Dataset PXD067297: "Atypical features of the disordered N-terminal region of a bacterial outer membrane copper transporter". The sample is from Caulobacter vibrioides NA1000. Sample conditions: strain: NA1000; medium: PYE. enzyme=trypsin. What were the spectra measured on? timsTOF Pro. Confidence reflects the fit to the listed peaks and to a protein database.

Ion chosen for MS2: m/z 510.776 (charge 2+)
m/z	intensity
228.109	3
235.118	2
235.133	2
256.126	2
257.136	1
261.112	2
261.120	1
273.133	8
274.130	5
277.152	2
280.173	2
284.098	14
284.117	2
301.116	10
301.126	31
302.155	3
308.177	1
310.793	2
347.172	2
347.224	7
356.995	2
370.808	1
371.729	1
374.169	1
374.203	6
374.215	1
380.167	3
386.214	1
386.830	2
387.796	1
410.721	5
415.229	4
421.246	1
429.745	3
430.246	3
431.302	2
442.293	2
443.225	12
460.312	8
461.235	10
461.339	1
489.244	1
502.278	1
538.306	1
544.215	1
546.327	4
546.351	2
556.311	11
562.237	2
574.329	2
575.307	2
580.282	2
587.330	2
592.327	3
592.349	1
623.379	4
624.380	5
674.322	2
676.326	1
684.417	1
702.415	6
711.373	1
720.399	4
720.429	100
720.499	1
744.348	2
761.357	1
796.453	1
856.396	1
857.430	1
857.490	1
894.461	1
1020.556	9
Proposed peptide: YHPYLSLK
Reliability: 99%
Mods: none | Chemical formula: C50H73N11O12 | Cleavages seen: 6 of 7 | Organism: Caulobacter vibrioides | Precursor neutral mass: 1019.537 Da | Specificity: one end was not made by the enzyme | Order not shown by the fragments: L7-K8
Fragment matches:
- 720.429: y6
- 301.126: b2
- 461.235: internal-PYLS
- 460.312: y4
- 273.133: a2
- 347.224: y3
- 374.203: internal-PYL
- 702.415: y6-H2O
- 623.379: y5
- 380.167: b3-H2O
- 674.322: b5
- 277.152: internal-YL
- 235.118: internal-HP
- 261.120: internal-PY
- 857.490: y7
- 761.357: b6